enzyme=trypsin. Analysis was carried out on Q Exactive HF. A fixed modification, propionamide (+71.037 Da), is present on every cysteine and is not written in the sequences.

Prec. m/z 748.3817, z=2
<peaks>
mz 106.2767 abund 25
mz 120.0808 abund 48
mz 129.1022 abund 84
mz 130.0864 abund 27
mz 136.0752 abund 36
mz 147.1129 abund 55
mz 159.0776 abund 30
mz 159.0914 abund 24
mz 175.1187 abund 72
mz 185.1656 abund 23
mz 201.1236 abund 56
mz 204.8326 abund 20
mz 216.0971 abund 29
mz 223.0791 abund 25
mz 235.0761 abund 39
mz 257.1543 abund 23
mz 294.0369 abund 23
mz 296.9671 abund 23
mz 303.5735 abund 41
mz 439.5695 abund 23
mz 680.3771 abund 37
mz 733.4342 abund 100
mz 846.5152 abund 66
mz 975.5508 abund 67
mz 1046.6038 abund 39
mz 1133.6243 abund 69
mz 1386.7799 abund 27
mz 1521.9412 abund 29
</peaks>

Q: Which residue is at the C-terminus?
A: Residue: arginine (R).

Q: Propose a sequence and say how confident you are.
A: AGSM[+15.9949]SAELGIGFALR
Confidence: very high

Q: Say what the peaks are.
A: 175.12: y1, 733.43: y7, 846.52: y8, 975.55: y9, 1046.60: y10, 1133.62: y11, 216.10: b3, 159.08: int SA, 235.08: int SM[+15.9949], 120.08: immonium F

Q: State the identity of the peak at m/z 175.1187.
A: It is y1 at m/z 175.1187: the last residue (R), charge 1+.